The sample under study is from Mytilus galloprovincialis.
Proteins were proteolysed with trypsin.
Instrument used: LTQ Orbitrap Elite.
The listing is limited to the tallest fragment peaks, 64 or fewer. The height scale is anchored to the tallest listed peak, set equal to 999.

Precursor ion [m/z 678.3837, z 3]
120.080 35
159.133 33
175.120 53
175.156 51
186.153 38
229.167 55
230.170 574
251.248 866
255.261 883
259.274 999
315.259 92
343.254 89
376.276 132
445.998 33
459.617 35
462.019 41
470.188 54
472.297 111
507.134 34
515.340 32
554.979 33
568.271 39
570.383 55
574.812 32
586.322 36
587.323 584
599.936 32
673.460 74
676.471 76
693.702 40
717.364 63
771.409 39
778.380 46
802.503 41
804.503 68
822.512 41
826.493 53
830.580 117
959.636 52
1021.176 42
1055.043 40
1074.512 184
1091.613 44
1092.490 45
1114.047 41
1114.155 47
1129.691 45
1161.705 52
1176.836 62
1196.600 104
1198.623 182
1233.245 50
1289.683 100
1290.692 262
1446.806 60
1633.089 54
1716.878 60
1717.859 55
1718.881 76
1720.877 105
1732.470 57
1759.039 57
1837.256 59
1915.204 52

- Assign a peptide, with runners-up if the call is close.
  [TMT6plex]-IEDPSSTDEPK[TMT6plex]K[TMT6plex] [99%]

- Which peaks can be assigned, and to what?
    230.17 whole tag
  315.26 a1
  343.25 b1
  376.28 y1
  472.30 b2
  587.32 b3
  771.41 b5
  830.58 y3
  959.64 y4
  1074.51 b8

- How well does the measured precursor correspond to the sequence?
  Error -0.2 ppm vs. calculated m/z 678.3838.